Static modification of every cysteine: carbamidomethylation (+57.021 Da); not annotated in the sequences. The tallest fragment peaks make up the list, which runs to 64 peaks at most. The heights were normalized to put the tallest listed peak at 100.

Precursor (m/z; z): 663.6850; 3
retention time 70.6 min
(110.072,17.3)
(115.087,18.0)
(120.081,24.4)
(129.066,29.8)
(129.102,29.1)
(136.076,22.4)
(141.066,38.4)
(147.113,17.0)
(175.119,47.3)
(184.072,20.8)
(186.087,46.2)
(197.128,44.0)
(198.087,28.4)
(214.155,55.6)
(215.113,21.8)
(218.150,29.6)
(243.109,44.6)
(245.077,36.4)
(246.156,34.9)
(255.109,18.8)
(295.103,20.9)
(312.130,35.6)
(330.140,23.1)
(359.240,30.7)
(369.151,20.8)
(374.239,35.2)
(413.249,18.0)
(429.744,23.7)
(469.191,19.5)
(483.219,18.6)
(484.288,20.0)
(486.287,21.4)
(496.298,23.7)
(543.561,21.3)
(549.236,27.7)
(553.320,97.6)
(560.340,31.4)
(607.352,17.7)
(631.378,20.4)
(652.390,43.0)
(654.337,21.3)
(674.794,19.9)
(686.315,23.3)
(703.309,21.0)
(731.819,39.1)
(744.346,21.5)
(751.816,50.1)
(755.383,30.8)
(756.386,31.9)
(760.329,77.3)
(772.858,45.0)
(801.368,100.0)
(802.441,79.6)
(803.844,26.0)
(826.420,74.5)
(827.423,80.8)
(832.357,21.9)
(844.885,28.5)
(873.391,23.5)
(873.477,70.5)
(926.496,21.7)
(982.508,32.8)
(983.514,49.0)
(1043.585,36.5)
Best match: QIDEFAK(+114.04)GLAGNASVGVAK, 0.90
Modified residues: a diglycine remnant of ubiquitin on K7 | Error: +0.2 ppm | Bonds covered: 8 of 18 | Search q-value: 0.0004 | Species: Phaffia rhodozyma | Precursor neutral mass: 1988.033 Da | Order not shown by the fragments: Q1-K7, G8-L9, G11-N12, S14-V15, G16-V17
Assigned peaks:
147.11  y1
218.15  y2
374.24  y4
560.34  y6
631.38  y7
802.44  y9
873.48  y10
1043.59  y12
129.10  y1-H2O
469.19  b4-NH3
686.32  b6-H2O
214.16  a2
120.08  imm F
Further peaks fit a co-eluting peptide: AGNTGVATAFFNR [z=2] - b2 129.07, y1 175.12, b3 243.11, y5 654.34, y6 755.38, y7 826.42, y9 982.51

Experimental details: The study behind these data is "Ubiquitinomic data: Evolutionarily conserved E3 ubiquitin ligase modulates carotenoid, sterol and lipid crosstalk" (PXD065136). This sample is of Phaffia rhodozyma origin. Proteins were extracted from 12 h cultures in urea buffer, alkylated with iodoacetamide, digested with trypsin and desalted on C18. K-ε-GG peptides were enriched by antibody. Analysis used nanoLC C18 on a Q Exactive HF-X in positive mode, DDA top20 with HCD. Conditions of this sample: strain: CBS 6938; material: cells; time: 12 h culture; extract: K-ε-GG ubiquitin remnant peptide enrichment. The peptides come from proteins digested with trypsin. Acquired on Q Exactive HF-X with HCD.